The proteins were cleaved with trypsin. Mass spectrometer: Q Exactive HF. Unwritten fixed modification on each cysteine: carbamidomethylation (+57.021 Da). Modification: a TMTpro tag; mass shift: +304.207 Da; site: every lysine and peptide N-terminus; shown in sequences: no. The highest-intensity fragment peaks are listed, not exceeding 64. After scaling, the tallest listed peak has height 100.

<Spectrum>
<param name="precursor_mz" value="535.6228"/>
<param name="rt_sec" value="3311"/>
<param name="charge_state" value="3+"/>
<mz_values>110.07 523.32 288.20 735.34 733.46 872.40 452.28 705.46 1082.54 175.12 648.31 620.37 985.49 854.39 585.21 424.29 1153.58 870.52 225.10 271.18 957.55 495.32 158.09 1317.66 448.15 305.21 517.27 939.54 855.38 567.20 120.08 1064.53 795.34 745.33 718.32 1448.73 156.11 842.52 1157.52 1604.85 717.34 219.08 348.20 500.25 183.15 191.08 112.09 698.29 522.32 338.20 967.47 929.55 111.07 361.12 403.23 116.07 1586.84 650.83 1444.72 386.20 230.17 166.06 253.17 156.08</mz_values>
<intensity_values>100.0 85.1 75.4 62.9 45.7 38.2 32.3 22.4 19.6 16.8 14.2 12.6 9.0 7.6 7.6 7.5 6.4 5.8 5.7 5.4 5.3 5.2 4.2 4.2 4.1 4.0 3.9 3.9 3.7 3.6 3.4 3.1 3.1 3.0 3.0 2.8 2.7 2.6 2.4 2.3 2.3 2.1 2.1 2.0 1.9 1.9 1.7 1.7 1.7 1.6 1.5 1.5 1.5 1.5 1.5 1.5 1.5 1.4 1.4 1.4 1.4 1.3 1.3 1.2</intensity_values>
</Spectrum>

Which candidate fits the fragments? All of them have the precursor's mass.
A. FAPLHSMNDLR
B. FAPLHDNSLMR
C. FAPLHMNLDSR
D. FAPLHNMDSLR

Option A. Matched ions (b and y): 17 for A, 11 for B, 11 for C and 13 for D.

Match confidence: confident
Assignments:
imm(H)	110.07
b2	523.32
y2	288.20
y6	735.34
b4	733.46
y7	872.40
b1	452.28
a4	705.46
y9	1082.54
y1	175.12
y5	648.31
b3	620.37
y8	985.49
y7-H2O	854.39
a1	424.29
y10	1153.58
b5	870.52
int(HS)	225.10
y2-NH3	271.18
b6	957.55
a2	495.32
y1-NH3	158.09
b9	1317.66
int(SMND)	448.15
tag ion	305.21
y4	517.27
b6-H2O	939.54
y7-NH3	855.38
imm(F)	120.08
y9-H2O	1064.53
y6-NH3	718.32
a5	842.52
precursor	1604.85
y6-H2O	717.34
int(SM)	219.08
int(PLH)	348.20
y4-NH3	500.25
int(SM-CO)	191.08
imm(R-NH3)	112.09
y8-H2O	967.47
a6	929.55
int(MND)	361.12
y3	403.23
y3-NH3	386.20